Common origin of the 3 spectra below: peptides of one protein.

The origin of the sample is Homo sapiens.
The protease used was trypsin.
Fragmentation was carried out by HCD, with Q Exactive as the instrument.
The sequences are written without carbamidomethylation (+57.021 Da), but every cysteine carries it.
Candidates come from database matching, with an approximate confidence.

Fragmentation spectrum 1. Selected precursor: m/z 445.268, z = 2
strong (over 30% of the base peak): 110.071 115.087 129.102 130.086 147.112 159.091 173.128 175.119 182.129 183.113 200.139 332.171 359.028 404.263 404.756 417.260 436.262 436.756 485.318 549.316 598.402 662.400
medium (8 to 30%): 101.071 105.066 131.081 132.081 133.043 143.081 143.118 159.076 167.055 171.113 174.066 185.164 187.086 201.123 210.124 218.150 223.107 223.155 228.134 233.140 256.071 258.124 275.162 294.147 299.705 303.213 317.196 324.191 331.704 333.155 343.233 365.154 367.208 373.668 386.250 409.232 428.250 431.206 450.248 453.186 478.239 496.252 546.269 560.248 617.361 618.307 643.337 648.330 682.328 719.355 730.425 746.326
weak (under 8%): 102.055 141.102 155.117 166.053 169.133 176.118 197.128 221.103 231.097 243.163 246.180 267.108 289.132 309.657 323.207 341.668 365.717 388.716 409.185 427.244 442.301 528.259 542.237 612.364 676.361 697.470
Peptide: QVIVM[Oxidation]KR
Chance of being right: 99%
Next best: none close
Peak identities: a1 (101.071), y1 (175.119), a2 (200.139), b2-H2O (210.124), b2 (228.134), y4-CH4SO^2 (243.163), y4^2 (275.162), y5-CH4SO^2 (299.705), y2 (303.213), b3-H2O (323.207), b3-NH3 (324.191), y5^2 (331.704), y3-CH4SO (386.250), p-H2O^2 (436.262), p-NH3^2 (436.756), y3 (450.248), y4-CH4SO (485.318), y4 (549.316), y5-CH4SO (598.402), y5 (662.400), y6-CH4SO (697.470)
Further peaks fit a co-eluting peptide: ASCKVPVK, charge 2, m/z 444.75; its peaks: y1 (147.112), b2 (159.076), y2 (246.180), y3 (343.233), y4 (442.301), b5 (546.269), y6 (730.425)

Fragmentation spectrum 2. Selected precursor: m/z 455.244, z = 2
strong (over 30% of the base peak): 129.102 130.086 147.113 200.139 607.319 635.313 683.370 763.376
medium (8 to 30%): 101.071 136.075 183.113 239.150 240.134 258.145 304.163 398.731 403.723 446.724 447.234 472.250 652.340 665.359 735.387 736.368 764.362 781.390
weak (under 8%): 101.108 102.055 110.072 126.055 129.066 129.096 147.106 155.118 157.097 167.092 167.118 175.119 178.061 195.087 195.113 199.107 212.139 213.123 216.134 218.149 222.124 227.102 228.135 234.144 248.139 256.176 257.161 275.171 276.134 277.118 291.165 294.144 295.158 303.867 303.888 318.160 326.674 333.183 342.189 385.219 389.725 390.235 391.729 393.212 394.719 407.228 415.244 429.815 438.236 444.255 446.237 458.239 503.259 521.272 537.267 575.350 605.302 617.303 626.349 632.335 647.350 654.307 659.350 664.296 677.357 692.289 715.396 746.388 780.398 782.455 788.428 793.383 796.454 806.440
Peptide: VRESYQK
Chance of being right: 95%
Next best: none close
Peak identities: imm(Q) (101.071), imm(K) (101.108), imm(E) (102.055), y1-H2O (129.102), y1-NH3 (130.086), imm(Y) (136.075), y1 (147.113), b2-NH3 (239.150), b2 (256.176), y2-H2O (257.161), y2-NH3 (258.145), y2 (275.171), b5^2 (318.160), b3 (385.219), y3 (438.236), a4 (444.255), p-H2O^2 (446.237), p-NH3^2 (446.724), b4 (472.250), a5 (607.319), b5-H2O (617.303), b5 (635.313), y5 (654.307), b6 (763.376), y6-NH3 (793.383)

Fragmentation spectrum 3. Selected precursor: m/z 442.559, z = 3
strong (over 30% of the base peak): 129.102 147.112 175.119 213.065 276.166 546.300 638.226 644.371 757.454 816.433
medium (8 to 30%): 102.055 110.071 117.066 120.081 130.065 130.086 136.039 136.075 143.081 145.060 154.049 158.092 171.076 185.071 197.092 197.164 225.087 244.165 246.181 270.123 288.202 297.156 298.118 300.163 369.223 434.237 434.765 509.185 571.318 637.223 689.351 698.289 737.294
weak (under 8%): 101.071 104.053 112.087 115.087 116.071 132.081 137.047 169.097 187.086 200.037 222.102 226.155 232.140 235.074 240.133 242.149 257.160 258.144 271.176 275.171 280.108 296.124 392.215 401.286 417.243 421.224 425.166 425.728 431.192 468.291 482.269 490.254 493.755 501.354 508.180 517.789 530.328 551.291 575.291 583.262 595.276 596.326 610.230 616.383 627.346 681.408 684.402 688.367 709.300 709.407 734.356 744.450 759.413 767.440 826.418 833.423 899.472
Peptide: SM[Oxidation]GAIVRGFDTR
Chance of being right: 99%
Next best: none close
Peak identities: imm(M) (104.053), imm(R-NH3) (112.087), imm(F) (120.081), y1-NH3 (158.092), b2-CH4SO (171.076), y1 (175.119), b2 (235.074), y2 (276.166), p-CH4SO^3 (421.224), y7^2 (425.728), y8^2 (482.269), y9^2 (517.789), y10^2 (546.300), b6 (575.291), y5 (595.276), y6-NH3 (734.356), y7-NH3 (833.423)
Further peaks fit a co-eluting peptide: KINLELR, charge 2, m/z 443.28; its peaks: y2 (288.202), y3 (417.243), y4 (530.328), y5 (644.371), y6 (757.454)

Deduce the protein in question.
NAD(P) transhydrogenase, mitochondrial (NNT, Q13423).

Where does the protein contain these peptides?
SMGAIVRGFDTR (248-259), QVIVMKR (1037-1043), VRESYQK (1080-1086).

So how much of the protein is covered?
26/1086 residues (2%).